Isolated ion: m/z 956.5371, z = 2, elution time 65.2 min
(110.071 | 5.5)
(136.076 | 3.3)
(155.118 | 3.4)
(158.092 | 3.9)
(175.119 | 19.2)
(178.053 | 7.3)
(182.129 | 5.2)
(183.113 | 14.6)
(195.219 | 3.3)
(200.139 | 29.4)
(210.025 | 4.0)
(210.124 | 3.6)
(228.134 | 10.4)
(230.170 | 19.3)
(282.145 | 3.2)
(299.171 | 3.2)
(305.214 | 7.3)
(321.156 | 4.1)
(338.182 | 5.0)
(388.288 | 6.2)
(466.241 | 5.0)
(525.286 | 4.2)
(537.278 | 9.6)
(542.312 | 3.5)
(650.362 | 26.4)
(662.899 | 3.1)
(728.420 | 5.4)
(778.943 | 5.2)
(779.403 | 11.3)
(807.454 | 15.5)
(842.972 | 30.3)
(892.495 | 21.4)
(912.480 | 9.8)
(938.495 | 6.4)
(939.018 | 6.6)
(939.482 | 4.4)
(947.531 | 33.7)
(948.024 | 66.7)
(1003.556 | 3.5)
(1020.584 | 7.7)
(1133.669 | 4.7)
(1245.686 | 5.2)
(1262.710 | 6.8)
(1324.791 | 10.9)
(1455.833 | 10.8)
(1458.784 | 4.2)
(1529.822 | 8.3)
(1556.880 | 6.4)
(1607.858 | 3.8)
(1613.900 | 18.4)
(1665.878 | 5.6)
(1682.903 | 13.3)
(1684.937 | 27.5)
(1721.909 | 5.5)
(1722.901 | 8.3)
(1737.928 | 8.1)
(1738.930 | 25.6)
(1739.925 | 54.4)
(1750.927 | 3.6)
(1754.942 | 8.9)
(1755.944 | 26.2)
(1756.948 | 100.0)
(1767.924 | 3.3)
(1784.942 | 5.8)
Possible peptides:
- QVAGTMK(tmtpro)LELAQYR	99%
PTMs: a TMTpro tag on K7; Molecular formula: C78[13C]7H143N21[15N]2O24S; Precursor mass error: +1.2 ppm; Share of listed intensity explained: 52%; Measured neutral mass: 1911.060 Da
Peak annotations: Y immonium (136.08), y1-17 (158.09), y1 (175.12), a2 (200.14), b2-18 (210.12), b2 (228.13), b3-17 (282.15), b3 (299.17), tag ion (305.21), y2-17 (321.16), y2 (338.18), y3 (466.24), y4 (537.28), y5 (650.36), y8^2 (662.90), y9^2 (728.42), y10^2 (778.94), y6 (779.40), y11^2 (807.45), y12^2 (842.97), y7 (892.50), p-18^2 (947.53), p-17^2 (948.02), b7-17 (1003.56), b7 (1020.58), b8 (1133.67), b9-17 (1245.69), b9 (1262.71), y8 (1324.79), y9 (1455.83), y10 (1556.88), y11 (1613.90), y12 (1684.94)

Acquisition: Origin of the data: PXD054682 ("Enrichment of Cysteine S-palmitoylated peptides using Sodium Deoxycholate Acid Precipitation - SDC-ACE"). Species in the dataset: Acyrthosiphon pisum and Mus musculus. Recorded for this sample: material: tissue membrane protein fraction (pooled TMT mix of six tissues); tmt channels: kidney, heart, brain, liver, brown adipose tissue, white adipose tissue (2 replicates each), tissue mixture; extract: SDC-ACE enriched de-palmitoylated peptides; method: TMTpro labelling, high pH RP fractionation, Orbitrap Exploris 480, HCD; fraction: high pH fraction 05. For digestion, trypsin was used. Fragmentation: HCD.